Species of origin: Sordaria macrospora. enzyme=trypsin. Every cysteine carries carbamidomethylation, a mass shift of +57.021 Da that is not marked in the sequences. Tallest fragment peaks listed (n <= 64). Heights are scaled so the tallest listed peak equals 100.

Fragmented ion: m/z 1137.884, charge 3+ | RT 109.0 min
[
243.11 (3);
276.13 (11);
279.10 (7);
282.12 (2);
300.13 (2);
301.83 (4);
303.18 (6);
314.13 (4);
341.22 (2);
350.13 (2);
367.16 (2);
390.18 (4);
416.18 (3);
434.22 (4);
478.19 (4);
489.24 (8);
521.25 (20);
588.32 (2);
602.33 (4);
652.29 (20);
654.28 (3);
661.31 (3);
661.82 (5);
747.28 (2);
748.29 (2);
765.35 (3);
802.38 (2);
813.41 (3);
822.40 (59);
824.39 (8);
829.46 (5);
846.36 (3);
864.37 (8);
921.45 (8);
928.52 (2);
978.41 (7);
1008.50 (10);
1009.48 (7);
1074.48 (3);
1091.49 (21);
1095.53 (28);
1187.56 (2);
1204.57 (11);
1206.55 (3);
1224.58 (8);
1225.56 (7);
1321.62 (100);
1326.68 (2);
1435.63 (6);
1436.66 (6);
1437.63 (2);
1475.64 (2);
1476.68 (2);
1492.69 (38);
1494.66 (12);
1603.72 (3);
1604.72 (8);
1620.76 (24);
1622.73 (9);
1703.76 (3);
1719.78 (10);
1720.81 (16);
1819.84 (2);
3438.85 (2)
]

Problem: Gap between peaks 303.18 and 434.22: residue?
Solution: The gap is 131.04, which matches methionine (M), residue mass 131.04.

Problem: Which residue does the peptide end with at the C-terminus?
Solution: It is arginine (R).

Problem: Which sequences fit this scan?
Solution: YDAQTDAVNIIFQNVVQGNPESSVGLMSMAGR
Conf.: 0.99
Not ruled out: none

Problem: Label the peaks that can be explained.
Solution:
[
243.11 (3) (unknown);
276.13 (11) (int FQ);
279.10 (7) (b2);
282.12 (2) (unknown);
300.13 (2) (int QGN);
301.83 (4) (unknown);
303.18 (6) (y3);
314.13 (4) (int PES);
341.22 (2) (int NII);
350.13 (2) (b3);
367.16 (2) (unknown);
390.18 (4) (int FQN);
416.18 (3) (int DAQT);
434.22 (4) (y4);
478.19 (4) (b4);
489.24 (8) (int FQNV);
521.25 (20) (y5);
588.32 (2) (unknown);
602.33 (4) (unknown);
652.29 (20) (y6);
654.28 (3) (unknown);
661.31 (3) (y13^2+);
661.82 (5) (unknown);
747.28 (2) (unknown);
748.29 (2) (b7-17);
765.35 (3) (unknown);
802.38 (2) (y16-17^2+);
813.41 (3) (unknown);
822.40 (59) (y8);
824.39 (8) (unknown);
829.46 (5) (unknown);
846.36 (3) (b8-18);
864.37 (8) (b8);
921.45 (8) (y9);
928.52 (2) (unknown);
978.41 (7) (b9);
1008.50 (10) (y10);
1009.48 (7) (unknown);
1074.48 (3) (b10-17);
1091.49 (21) (b10);
1095.53 (28) (y11);
1187.56 (2) (b11-17);
1204.57 (11) (b11);
1206.55 (3) (y12-18);
1224.58 (8) (y12);
1225.56 (7) (unknown);
1321.62 (100) (y13);
1326.68 (2) (unknown);
1435.63 (6) (unknown);
1436.66 (6) (unknown);
1437.63 (2) (unknown);
1475.64 (2) (y15-17);
1476.68 (2) (unknown);
1492.69 (38) (y15);
1494.66 (12) (unknown);
1603.72 (3) (y16-17);
1604.72 (8) (unknown);
1620.76 (24) (y16);
1622.73 (9) (unknown);
1703.76 (3) (unknown);
1719.78 (10) (y17);
1720.81 (16) (unknown);
1819.84 (2) (unknown);
3438.85 (2) (unknown)
]

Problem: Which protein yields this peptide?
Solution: VWFA domain-containing protein (SMACR_00467, A0A8S9A381), residues 26 to 57.